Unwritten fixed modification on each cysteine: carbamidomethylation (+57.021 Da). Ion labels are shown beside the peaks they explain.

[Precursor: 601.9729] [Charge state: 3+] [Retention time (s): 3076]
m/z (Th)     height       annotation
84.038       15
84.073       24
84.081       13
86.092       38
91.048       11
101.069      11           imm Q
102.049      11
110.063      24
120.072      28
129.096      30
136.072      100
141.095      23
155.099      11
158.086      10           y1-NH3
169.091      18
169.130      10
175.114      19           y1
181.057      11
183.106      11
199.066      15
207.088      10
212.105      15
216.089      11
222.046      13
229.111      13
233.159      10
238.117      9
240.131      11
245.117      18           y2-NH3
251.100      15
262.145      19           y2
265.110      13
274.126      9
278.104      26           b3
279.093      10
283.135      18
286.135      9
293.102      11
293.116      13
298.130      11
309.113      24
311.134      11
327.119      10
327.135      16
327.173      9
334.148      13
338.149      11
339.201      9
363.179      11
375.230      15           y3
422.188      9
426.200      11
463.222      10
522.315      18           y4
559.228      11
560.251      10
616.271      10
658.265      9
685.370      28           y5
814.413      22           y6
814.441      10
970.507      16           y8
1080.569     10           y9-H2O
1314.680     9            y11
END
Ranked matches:
  GGYIVESQGVEYFLSR	99%
Mods: none; Formula: C82H122N20O26; Monoisotopic mass: 1802.8839 Da; Error: +7.2 ppm; Protein: Small ribosomal subunit protein bS1 (rpsA, P56008); Location: 133-148; Taxon: Helicobacter pylori; Neutral mass: 1802.897 Da; Residues the ladder does not order: G1-Y3, I4-V5, E6-Q8, G9-V10

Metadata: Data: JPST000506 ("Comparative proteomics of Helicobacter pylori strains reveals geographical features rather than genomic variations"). Sample conditions: organism: Helicobacter pylori. Protease: trypsin.